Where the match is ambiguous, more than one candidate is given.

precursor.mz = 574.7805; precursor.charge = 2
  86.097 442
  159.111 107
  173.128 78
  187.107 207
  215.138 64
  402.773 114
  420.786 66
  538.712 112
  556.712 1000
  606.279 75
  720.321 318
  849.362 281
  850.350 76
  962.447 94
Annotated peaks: 86.10 is imm(L/I), 720.32 is y6, 849.36 is y7, 187.11 is b2, 159.11 is a2, 962.45 is y8, 606.28 is y5
Interpretation: VSIENTNESR
Probability correct: 90%
Other contenders: none close
Modified residues: none | Molecular formula: C45H77N15O20 | Mass error: -0.4 ppm | Intensity explained: 50% | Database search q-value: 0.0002 | Protein: UPF0587 protein YCR090C (YCR090C, P25654) | Location: 18-27 | Protein's organism: Saccharomyces cerevisiae | Precursor neutral mass: 1147.546 Da | Order taken from the database: V1-S2, T6-R10

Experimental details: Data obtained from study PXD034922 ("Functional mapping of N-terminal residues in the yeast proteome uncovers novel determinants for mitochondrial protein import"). The analysed material came from Saccharomyces cerevisiae. Sample details: strain: BY4741; material: cells; genotype: MAK3-protein A tagged; treatment: bait Mak3p (NatC); extract: IgG affinity purification of translating ribosomes (sel-TRAP). Protein cleavage by trypsin. Peptides were fragmented with HCD and the spectra were recorded on Q Exactive.